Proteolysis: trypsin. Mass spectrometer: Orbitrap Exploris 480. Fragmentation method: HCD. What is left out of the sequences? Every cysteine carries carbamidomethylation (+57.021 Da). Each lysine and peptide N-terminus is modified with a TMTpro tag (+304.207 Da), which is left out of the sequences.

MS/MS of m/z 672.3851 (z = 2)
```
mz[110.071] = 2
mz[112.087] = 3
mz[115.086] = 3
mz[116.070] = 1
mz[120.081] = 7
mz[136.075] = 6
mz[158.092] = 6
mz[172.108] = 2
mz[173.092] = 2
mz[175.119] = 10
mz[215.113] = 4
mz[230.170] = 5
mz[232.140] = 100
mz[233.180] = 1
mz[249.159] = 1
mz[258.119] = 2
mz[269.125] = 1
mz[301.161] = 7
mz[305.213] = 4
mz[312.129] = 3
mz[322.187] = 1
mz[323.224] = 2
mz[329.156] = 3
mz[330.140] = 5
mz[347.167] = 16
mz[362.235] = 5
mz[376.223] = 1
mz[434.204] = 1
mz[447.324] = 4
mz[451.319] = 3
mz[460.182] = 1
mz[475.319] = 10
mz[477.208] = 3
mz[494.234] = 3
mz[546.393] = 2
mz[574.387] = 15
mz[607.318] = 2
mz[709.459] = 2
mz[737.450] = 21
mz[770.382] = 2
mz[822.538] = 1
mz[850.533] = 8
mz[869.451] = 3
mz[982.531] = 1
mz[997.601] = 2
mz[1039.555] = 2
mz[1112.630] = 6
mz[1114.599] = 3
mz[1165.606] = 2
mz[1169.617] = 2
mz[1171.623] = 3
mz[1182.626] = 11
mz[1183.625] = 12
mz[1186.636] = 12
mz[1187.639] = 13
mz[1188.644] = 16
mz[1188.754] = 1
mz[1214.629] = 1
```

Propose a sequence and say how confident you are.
{"GIVYIFN[Deamidated]GR": "near certain"}

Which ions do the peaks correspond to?
m/z 175.119: y1
m/z 232.140: y2
m/z 347.167: y3
m/z 494.234: y4
m/z 607.318: y5
m/z 770.382: y6
m/z 869.451: y7
m/z 982.531: y8
m/z 362.235: b1
m/z 475.319: b2
m/z 574.387: b3
m/z 737.450: b4
m/z 850.533: b5
m/z 997.601: b6
m/z 1112.630: b7
m/z 158.092: y1-NH3
m/z 215.113: y2-NH3
m/z 329.156: y3-H2O
m/z 330.140: y3-NH3
m/z 477.208: y4-NH3
m/z 447.324: a2
m/z 546.393: a3
m/z 709.459: a4
m/z 822.538: a5
m/z 376.223: int. IVY
m/z 112.087: imm R-NH3
m/z 120.081: imm F
m/z 136.075: imm Y
m/z 305.213: whole tag

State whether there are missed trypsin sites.
None.